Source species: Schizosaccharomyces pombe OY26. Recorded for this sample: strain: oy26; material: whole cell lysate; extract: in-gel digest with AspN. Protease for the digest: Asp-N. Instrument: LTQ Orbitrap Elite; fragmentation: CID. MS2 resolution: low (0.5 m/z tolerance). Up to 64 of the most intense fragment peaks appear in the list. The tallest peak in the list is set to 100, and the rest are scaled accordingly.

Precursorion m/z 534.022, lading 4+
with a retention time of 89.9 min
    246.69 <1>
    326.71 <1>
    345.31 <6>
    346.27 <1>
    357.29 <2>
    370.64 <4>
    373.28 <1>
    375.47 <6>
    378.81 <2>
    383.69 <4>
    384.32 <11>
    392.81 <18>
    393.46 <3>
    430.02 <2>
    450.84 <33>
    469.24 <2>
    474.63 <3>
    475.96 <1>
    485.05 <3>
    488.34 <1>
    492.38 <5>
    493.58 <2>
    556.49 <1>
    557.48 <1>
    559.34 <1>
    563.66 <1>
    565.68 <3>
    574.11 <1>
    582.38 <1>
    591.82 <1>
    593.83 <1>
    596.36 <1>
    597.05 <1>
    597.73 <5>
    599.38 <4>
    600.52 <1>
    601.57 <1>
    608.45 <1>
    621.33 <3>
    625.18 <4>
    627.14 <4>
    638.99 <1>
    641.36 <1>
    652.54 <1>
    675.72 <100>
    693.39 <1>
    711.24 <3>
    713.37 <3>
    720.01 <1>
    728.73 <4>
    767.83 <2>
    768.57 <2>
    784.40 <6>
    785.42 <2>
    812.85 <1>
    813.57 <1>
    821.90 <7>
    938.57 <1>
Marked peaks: 492.38 -> y4, 627.14 -> y9^2+, 675.72 -> y10^2+ +P, 450.84 -> y10^3+, 711.24 -> y11^2+ +A, 599.38 -> b5, 713.37 -> b6 +N, 357.29 -> b6^2+, 784.40 -> b7 +A, 392.81 -> b7^2+, 600.52 -> b5 M+1, 785.42 -> b7 M+1
Proposed sequence: DRTPENAPWKPYWFGIR
Conf.: 0.99
Molecular formula: C101H141N27O25; Calculated monoisotopic mass: 2132.0592 Da; Share of listed intensity explained: 63%; Backbone bonds with an ion: 5 of 16; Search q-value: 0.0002; Source protein: L-2-aminoadipate reductase (lys1, P40976); Residues: 701-717; Residues whose order the peaks leave open: D1-E5, W9-W13, F14-R17